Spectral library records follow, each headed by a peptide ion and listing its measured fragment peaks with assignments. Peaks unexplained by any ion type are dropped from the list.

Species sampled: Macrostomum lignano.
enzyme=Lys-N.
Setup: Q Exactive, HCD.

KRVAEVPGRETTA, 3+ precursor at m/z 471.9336
<peaks>
102.056; 19 <immonium E>
112.088; 9 <immonium R-NH3>
173.093; 9 <y(2)-H2O>
191.103; 7 <y(2)>
268.178; 8 <b(2)-NH3>
284.166; 7 <b(5)-NH3²⁺>
292.680; 10 <b(5)²⁺>
342.214; 12 <b(6)²⁺>
366.189; 46 <y(7)²⁺>
438.282; 5 <b(4)-NH3>
455.309; 7 <b(4)>
556.358; 12 <a(5)>
567.327; 13 <b(5)-NH3>
584.353; 66 <b(5)>
612.349; 5 <b(11)²⁺>
634.316; 20 <y(6)>
655.426; 17 <a(6)>
683.422; 16 <b(6)>
731.370; 100 <y(7)>
</peaks>
Certainty: 99%

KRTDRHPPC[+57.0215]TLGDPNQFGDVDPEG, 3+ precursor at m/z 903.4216
<peaks>
101.072; 3 <immonium Q>
102.056; 3 <immonium E>
110.072; 4 <immonium H>
120.081; 9 <immonium F>
185.092; 5 <internal-DP-CO>
187.072; 12 <y(2)-H2O>
199.108; 18 <internal-PE-CO>
205.082; 6 <y(2)>
212.103; 4 <internal-PN>
213.087; 9 <internal-DP>
227.103; 37 <internal-PE>
284.124; 8 <y(3)-H2O>
302.135; 100 <y(3)>
320.125; 4 <internal-FGD>
340.162; 5 <internal-PNQ>
342.130; 10 <internal-DPE>
397.723; 7 <b(6)²⁺>
417.162; 16 <y(4)>
501.279; 11 <b(4)>
659.276; 6 <internal-PNQFGD>
681.857; 3 <b(11)²⁺>
710.369; 3 <b(12)²⁺>
758.877; 7 <b(13)-H2O²⁺>
759.371; 9 <b(13)-NH3²⁺>
767.882; 88 <b(13)²⁺>
873.436; 6 <b(15)²⁺>
873.931; 9 <b(15)²⁺ M+1>
928.947; 3 <b(16)-NH3²⁺>
937.459; 15 <b(16)²⁺>
1010.997; 5 <b(17)²⁺>
1039.505; 4 <b(18)²⁺>
1088.507; 6 <b(19)-NH3²⁺>
1097.017; 35 <b(19)²⁺>
1146.553; 7 <b(20)²⁺>
1195.060; 6 <b(21)-H2O²⁺>
1195.556; 16 <b(21)-NH3²⁺>
1204.066; 57 <b(21)²⁺>
1517.732; 3 <b(13)-NH3>
1534.758; 7 <b(13)>
</peaks>
Certainty: 99%